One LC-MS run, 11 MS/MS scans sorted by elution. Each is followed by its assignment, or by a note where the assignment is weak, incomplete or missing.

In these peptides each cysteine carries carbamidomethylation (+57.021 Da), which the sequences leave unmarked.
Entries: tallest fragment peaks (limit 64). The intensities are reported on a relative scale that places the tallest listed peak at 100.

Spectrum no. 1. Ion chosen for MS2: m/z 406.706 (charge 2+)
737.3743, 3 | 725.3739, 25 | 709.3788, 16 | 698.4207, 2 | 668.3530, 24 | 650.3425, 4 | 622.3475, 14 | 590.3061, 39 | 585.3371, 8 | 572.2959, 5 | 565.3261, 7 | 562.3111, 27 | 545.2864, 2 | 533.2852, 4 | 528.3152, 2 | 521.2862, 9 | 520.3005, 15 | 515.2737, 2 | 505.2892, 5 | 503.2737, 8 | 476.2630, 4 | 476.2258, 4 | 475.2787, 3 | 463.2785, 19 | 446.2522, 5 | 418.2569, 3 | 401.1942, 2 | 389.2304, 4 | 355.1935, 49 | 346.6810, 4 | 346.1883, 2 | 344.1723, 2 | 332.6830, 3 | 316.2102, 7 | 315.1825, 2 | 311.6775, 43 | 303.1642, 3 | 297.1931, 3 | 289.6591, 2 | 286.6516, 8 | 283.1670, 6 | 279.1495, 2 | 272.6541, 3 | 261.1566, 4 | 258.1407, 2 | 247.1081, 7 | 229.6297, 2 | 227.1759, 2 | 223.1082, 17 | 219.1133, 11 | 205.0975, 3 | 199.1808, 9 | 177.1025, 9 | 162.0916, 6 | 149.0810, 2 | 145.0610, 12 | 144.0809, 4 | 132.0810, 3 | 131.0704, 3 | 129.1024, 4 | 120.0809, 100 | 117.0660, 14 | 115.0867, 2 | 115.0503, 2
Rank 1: unassigned
Observed mass: 811.397 Da

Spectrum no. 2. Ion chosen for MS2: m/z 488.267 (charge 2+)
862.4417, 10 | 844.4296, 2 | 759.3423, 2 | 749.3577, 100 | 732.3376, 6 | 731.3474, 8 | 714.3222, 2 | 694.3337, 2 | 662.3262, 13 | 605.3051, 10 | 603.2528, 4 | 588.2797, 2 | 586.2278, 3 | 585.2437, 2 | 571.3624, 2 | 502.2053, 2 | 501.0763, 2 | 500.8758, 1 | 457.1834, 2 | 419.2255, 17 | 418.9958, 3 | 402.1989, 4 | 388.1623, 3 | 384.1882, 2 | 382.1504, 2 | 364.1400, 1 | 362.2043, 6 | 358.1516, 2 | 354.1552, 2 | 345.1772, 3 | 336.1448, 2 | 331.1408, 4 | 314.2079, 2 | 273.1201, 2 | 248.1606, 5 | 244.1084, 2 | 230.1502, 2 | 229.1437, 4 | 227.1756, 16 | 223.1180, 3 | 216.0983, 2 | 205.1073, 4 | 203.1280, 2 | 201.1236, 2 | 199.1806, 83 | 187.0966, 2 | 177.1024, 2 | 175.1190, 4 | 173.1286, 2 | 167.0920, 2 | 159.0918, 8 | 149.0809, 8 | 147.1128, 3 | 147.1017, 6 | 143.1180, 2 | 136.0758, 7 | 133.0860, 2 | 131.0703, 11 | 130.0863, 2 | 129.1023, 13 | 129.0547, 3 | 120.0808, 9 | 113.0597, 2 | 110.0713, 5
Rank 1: none found
Observed mass: 974.519 Da

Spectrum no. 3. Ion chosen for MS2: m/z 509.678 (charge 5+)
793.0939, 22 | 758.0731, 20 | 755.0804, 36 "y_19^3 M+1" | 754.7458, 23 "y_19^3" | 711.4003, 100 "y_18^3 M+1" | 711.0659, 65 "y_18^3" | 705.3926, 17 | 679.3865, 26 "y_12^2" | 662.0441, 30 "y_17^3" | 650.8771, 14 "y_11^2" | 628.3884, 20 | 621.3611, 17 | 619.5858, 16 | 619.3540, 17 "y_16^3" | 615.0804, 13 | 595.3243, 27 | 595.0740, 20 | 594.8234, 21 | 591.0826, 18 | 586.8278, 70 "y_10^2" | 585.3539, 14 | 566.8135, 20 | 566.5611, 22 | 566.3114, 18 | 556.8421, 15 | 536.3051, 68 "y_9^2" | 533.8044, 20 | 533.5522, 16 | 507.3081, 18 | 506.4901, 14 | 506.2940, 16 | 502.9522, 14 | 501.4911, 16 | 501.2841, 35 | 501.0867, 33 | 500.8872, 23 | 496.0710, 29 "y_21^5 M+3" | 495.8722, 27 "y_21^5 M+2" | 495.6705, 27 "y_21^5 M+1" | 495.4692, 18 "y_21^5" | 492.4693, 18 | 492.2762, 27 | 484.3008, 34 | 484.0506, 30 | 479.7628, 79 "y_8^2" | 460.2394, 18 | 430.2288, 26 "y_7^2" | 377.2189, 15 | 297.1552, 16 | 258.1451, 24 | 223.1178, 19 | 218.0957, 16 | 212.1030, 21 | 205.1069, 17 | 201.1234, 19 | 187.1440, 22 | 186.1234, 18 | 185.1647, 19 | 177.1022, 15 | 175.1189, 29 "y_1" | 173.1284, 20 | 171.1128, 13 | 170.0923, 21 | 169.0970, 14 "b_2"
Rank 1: APNMFQTRQIGKTLVNRTQGQR (prob. 0.99)
Matched intensity: 44%
Observed mass: 2543.354 Da

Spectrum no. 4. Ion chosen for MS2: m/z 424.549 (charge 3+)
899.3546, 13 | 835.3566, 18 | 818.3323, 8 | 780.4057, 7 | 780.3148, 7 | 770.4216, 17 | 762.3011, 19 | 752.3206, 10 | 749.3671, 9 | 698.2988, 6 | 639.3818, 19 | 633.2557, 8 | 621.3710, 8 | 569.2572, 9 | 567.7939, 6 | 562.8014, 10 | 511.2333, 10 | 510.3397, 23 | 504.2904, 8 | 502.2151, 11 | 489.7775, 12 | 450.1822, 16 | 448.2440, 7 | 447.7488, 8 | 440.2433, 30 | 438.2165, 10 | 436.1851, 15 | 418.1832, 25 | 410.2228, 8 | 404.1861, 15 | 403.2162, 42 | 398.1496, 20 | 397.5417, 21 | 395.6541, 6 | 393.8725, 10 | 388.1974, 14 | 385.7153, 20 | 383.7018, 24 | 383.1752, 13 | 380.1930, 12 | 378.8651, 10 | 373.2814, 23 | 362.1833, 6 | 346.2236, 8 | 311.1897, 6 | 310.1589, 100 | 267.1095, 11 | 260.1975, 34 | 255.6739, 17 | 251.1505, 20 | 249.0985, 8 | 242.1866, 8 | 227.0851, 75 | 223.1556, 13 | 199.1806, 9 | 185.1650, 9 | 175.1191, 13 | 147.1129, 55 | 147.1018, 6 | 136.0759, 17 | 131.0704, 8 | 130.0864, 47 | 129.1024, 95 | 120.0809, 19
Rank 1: no reliable match
Observed mass: 1270.625 Da

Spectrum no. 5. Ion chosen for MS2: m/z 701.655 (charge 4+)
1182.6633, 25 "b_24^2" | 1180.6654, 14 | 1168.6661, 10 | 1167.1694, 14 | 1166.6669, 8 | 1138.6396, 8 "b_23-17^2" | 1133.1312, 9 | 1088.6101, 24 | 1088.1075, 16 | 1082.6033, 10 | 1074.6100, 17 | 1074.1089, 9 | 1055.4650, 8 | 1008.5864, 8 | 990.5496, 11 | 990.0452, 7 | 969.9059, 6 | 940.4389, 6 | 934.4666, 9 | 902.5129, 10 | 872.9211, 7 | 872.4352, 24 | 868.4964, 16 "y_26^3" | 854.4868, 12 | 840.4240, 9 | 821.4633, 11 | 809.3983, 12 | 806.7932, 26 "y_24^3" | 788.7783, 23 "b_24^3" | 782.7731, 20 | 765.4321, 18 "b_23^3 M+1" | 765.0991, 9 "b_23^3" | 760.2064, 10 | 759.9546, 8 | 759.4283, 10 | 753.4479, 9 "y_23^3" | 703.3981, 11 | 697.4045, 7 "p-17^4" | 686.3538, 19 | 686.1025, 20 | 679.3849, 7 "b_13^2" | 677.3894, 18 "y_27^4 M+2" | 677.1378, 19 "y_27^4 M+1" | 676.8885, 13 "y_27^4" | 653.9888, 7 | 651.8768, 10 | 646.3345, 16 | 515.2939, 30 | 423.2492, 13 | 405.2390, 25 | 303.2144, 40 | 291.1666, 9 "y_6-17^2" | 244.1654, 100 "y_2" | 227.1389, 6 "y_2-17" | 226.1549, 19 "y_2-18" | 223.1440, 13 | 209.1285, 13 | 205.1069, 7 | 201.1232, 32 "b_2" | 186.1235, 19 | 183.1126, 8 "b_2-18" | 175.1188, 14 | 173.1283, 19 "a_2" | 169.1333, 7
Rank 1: VTGKCGSVSVRLIPAPRGTGIVSAPVPK (prob. 0.60) / something else (prob. 0.40)
Observed mass: 2802.591 Da

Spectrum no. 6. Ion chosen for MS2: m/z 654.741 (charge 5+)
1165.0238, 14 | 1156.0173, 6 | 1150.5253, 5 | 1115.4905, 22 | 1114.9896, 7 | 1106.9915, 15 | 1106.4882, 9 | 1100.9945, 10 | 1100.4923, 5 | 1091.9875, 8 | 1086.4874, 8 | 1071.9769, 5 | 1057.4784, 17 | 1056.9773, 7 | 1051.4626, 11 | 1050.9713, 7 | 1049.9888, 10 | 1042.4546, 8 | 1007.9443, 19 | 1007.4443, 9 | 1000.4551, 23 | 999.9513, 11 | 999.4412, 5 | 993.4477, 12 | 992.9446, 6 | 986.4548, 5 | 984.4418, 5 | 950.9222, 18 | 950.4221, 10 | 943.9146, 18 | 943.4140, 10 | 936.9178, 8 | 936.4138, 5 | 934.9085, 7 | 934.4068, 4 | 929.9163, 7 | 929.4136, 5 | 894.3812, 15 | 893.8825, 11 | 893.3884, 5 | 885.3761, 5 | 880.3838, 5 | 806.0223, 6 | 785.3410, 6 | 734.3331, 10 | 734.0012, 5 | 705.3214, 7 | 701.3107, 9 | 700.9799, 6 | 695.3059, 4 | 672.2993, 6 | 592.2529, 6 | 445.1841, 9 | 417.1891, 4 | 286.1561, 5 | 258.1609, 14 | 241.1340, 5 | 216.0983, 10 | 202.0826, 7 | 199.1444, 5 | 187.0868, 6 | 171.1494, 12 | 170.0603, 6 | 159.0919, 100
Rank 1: unidentified
Observed mass: 3268.669 Da

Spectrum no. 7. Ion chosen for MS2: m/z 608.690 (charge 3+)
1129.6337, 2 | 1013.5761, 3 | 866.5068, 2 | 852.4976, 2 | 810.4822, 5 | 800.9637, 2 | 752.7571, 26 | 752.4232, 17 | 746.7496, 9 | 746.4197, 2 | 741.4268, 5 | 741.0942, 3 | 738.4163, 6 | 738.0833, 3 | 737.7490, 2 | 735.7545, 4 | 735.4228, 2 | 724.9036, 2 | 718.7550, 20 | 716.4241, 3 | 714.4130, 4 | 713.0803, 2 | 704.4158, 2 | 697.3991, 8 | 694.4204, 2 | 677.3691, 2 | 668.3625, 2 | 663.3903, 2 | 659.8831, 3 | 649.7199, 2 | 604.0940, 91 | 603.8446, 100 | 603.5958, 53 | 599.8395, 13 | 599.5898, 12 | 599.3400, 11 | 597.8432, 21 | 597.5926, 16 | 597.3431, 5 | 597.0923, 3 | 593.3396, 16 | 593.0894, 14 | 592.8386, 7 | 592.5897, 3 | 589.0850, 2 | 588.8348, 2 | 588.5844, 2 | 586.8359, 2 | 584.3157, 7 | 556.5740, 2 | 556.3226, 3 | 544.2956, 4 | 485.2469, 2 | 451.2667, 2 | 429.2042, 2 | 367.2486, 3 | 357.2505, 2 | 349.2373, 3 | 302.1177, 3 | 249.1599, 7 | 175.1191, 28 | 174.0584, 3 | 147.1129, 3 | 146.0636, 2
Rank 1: no peptide assigned
Observed mass: 1823.048 Da
Seems to contain ions of: RNDVVILFTAHSLPLK, 3+, precursor 608.36. Ions: 147.1129 [y_1], 357.2505 [y_3], 485.2469 [b_4], 584.3157 [b_5], 694.4204 [y_6], 697.3991 [b_6], 810.4822 [b_7], 866.5068 [y_8], 1013.5761 [y_9], 1129.6337 [b_10]

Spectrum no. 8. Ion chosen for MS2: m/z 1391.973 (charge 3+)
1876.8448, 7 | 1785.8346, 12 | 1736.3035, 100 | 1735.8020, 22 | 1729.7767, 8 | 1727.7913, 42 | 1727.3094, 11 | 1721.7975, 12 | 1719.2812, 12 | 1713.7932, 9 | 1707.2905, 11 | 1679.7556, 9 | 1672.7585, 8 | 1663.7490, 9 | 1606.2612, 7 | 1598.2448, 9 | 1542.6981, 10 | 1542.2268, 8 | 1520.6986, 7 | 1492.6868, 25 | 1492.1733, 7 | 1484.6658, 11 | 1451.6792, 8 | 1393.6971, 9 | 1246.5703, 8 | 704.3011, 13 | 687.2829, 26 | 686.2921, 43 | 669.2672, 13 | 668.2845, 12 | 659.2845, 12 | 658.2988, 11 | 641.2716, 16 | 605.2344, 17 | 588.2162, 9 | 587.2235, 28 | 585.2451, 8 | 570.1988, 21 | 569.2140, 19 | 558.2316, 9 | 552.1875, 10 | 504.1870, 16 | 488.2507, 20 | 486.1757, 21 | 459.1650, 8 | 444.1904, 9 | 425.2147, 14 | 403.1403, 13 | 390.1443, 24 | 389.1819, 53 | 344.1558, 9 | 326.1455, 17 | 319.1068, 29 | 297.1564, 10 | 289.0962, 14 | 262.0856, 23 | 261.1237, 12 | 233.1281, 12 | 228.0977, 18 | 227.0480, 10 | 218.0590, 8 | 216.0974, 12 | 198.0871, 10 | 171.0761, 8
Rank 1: no peptide assigned
Observed mass: 4172.897 Da

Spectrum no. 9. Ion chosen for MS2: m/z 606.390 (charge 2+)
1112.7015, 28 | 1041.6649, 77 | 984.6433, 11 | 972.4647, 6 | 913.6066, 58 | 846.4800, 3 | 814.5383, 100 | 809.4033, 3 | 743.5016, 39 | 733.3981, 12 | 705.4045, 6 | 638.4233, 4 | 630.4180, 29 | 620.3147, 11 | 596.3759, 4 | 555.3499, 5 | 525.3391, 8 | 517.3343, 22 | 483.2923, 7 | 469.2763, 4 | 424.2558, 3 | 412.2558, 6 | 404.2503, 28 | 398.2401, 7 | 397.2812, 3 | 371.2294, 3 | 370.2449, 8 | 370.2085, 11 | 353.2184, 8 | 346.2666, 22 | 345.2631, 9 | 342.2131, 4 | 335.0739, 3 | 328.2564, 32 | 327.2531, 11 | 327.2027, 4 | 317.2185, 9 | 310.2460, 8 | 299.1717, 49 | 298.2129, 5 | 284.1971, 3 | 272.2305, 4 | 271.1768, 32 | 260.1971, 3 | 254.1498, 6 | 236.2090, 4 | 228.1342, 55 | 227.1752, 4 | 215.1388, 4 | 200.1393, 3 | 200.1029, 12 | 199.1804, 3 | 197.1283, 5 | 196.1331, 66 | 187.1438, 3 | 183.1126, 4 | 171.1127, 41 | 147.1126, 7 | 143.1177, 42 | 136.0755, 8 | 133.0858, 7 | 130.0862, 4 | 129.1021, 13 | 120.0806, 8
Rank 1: unknown
Observed mass: 1210.765 Da

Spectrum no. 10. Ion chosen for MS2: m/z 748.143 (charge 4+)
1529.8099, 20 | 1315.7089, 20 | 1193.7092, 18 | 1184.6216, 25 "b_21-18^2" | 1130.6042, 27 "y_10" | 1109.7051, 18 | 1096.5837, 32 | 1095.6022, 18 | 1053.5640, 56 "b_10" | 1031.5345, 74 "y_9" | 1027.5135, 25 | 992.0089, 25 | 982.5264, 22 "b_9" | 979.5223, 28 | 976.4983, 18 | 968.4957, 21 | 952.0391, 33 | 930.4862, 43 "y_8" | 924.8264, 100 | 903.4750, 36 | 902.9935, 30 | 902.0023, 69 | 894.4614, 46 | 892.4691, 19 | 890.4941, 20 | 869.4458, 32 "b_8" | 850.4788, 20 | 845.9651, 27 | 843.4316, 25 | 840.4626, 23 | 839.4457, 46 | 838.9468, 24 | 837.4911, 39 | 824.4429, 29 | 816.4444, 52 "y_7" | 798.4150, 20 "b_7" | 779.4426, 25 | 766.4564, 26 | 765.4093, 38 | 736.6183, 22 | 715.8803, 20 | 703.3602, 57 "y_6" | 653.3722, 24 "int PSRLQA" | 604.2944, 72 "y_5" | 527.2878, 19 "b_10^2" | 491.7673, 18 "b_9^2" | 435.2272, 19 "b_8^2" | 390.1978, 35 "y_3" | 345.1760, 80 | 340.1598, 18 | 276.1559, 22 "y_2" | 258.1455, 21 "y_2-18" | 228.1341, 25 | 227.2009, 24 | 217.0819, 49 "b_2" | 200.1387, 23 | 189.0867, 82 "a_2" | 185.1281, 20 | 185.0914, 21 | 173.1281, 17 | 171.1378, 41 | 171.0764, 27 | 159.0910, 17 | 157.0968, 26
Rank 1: SEPSRLQALAM[Oxidation]QFVDK[Acetyl]VTNLVDVNEK (prob. 0.90)
Matched intensity: 37%
Observed mass: 2988.543 Da

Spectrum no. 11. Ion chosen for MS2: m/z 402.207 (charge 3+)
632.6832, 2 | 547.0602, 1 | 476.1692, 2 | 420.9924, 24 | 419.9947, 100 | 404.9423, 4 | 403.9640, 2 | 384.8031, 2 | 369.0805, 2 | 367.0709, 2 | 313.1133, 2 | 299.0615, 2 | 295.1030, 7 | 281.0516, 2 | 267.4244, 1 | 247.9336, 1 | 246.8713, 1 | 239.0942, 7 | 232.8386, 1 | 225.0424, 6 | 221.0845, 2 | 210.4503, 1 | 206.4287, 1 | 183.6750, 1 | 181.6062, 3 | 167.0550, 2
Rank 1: unknown
Observed mass: 1203.599 Da

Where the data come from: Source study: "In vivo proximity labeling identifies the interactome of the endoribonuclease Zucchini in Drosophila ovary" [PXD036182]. Species sampled: Drosophila melanogaster. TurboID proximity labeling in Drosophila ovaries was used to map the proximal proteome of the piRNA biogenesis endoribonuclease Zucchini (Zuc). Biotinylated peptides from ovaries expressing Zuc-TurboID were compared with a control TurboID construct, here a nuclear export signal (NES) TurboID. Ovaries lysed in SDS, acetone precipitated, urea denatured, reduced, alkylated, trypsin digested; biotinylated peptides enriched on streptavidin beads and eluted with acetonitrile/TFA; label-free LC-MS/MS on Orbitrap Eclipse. Proteolysis: trypsin. Instrument: Orbitrap Eclipse (fragmentation by HCD).